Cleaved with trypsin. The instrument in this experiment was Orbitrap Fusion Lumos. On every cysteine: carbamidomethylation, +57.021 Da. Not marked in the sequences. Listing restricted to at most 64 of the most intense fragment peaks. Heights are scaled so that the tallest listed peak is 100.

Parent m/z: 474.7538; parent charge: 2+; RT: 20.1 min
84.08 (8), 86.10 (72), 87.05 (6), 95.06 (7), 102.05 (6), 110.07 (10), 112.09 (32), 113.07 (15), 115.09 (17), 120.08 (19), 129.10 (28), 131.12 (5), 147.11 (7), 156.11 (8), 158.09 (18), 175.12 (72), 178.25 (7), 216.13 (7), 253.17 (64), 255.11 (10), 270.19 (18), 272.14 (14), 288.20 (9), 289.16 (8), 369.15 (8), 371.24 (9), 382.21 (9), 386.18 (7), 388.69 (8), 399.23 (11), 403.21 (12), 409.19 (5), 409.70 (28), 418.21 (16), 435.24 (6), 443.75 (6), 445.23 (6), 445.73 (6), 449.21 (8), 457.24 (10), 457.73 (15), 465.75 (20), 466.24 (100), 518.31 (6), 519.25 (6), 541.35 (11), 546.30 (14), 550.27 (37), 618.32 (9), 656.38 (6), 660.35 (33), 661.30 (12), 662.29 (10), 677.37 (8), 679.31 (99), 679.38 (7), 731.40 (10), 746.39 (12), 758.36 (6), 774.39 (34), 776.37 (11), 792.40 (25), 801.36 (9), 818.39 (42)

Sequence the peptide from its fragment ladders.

Precursor neutral mass is 947.493 Da (m/z 474.7538, charge state 2+).

y series, read from the C-terminus, starting from water plus a proton (19.018):
y1 175.12: +156.10 = R
y2 289.16: +114.04 = N
y3 403.21: +114.05 = N
y4 550.27: +147.06 = F
y5 679.31: +129.04 = E
MH+ exceeds the last y ion by 269.19, corresponding to a gap (could be L/I + R, in either order)

b series, reading in from the N-terminus, initial value a proton (1.007):
b2 270.19: +269.18 = a gap (could be L/I + R, in either order)
b3 399.23: +129.04 = E
b4 546.30: +147.07 = F
b5 660.35: +114.05 = N
b6 774.39: +114.04 = N
(MH+ - H2O) less the final b ion: 156.10 = R

These singly charged ions give only part of the sequence: <gap 269.18>EFNNR.

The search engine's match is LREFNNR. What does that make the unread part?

269.18 Da is LR, whose residues add up to 269.185.
Its calculated mass is 947.494 Da, and the precursor gives 947.493.

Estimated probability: 0.99
Peak labels:
imm(L/I)	86.10
imm(N)	87.05
imm(E)	102.05
imm(R-NH3)	112.09
imm(F)	120.08
y1-NH3	158.09
y1	175.12
b2-NH3	253.17
b2	270.19
y2-NH3	272.14
y2	289.16
a3	371.24
b3-NH3	382.21
y3-NH3	386.18
b3	399.23
y3	403.21
y6-NH3^2	409.70
y6^2	418.21
precursor-H2O^2	465.75
precursor-NH3^2	466.24
a4	518.31
b4	546.30
y4	550.27
b5	660.35
y5-H2O	661.30
y5-NH3	662.29
y5	679.31
a6	746.39
b6	774.39
y6-NH3	818.39